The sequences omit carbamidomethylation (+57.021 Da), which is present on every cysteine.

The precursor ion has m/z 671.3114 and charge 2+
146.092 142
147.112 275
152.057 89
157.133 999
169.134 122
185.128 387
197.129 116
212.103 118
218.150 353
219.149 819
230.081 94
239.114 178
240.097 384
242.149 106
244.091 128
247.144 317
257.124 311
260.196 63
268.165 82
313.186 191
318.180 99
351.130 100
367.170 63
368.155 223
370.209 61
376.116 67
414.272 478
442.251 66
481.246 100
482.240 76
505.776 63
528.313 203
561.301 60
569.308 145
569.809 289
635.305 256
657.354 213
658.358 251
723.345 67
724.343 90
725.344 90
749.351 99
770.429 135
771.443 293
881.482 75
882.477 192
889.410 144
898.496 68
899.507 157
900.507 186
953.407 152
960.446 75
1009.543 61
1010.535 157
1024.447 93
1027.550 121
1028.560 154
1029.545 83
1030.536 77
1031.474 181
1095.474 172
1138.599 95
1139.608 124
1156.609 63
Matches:
1. FVAAGM[Oxidation]NPM[Dioxidation]DLK, 85%
2. something unlisted, 15%
Modified residues: oxidation on M6 and dioxidation on M9 | Chemical formula: C57H92N14O19S2 | Monoisotopic mass: 1340.6105 Da | Bonds covered: 7 of 11 | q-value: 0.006 | Taxon: Cupriavidus metallidurans | Neutral mass: 1340.608 Da
Fragment assignments:
- 147.112: y1
- 219.149: a2
- 242.149: internal VAA
- 247.144: b2
- 260.196: y2
- 318.180: b3
- 376.116: internal PM[Dioxidation]D
- 635.305: y5
- 749.351: y6
- 889.410: y8-64
- 953.407: y8
- 960.446: y9-64
- 1024.447: y9
- 1031.474: y10-64
- 1095.474: y10

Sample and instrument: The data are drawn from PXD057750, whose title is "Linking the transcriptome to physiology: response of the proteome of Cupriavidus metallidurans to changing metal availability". The sample comes from Cupriavidus metallidurans CH34. Experimental condition: medium: Tris-buffered mineral salt medium with sodium gluconate. Digestion: trypsin. Which instrument and fragmentation? Orbitrap Exploris 480 and HCD.